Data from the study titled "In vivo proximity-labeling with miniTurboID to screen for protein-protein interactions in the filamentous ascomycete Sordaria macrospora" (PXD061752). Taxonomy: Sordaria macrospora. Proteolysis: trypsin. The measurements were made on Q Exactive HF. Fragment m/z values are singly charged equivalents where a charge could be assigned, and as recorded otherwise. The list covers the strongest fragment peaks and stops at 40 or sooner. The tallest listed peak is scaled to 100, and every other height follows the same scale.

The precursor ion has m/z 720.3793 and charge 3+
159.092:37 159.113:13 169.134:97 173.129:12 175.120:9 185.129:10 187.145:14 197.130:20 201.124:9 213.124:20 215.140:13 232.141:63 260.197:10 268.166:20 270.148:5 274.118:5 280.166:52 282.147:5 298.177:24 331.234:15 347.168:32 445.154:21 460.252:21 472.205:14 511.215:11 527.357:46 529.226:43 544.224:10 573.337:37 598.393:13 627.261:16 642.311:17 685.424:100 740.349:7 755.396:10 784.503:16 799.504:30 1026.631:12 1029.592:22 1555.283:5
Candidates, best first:
  C(+39.99)GFPVTLWSVGSTVSAPVALK, very low
Observed mass: 2158.116 Da
Interpreted peaks:
159.092 37 Imm-W
159.113 13 unassigned
169.134 97 unassigned
173.129 12 unassigned
175.120 9 unassigned
185.129 10 unassigned
187.145 14 unassigned
197.130 20 unassigned
201.124 9 unassigned
213.124 20 unassigned
215.140 13 unassigned
232.141 63 unassigned
260.197 10 y2
268.166 20 int APV
270.148 5 unassigned
274.118 5 unassigned
280.166 52 int PVT-H2O
282.147 5 unassigned
298.177 24 int PVT
331.234 15 y3
347.168 32 unassigned
445.154 21 b4
460.252 21 unassigned
472.205 14 unassigned
511.215 11 unassigned
527.357 46 y5
529.226 43 unassigned
544.224 10 b5
573.337 37 unassigned
598.393 13 y6
627.261 16 b6-H2O
642.311 17 unassigned
685.424 100 y7
740.349 7 b7-H2O
755.396 10 unassigned
784.503 16 unassigned
799.504 30 unassigned
1026.631 12 unassigned
1029.592 22 y11
1555.283 5 unassigned